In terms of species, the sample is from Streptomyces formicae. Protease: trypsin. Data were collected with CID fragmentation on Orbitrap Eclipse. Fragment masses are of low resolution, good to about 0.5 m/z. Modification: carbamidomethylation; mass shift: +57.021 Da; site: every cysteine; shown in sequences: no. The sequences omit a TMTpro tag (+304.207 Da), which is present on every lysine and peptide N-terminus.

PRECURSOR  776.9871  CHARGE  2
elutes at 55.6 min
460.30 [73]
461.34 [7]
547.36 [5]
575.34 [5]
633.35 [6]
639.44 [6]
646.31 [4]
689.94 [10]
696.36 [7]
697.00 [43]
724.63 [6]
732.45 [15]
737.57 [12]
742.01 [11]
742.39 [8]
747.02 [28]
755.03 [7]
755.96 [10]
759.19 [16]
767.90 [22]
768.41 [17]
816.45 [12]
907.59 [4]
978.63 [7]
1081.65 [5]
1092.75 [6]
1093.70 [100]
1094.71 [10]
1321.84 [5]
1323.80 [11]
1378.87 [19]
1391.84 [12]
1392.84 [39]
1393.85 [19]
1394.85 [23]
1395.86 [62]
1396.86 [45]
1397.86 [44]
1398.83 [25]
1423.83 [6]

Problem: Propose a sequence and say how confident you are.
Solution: KGLADTALR - very strong, 99%

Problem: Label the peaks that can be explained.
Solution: y4 = 460.30 | y5 = 575.34 | y6 = 646.31 | y8 = 816.45 | b1 = 737.57 | b3 = 907.59 | b4 = 978.63 | b5 = 1093.70 | b5²⁺ = 547.36 | b7²⁺ = 633.35 | b8 = 1378.87 | b8²⁺ = 689.94 | y7-NH3 = 742.39 | prec-H2O²⁺ = 767.90 | y4 13C = 461.34 | b5 13C = 1094.71

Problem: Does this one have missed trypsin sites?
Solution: The missed-cleavage count is 1, with no cut after K1.

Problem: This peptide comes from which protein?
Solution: DNA-directed RNA polymerase subunit beta' (rpoC, A0ABY3WDV2), residues 858 to 866.

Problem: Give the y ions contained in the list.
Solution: y4, y5, y6 and y8.

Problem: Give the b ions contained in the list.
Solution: b1, b3, b4, b5, b7 and b8.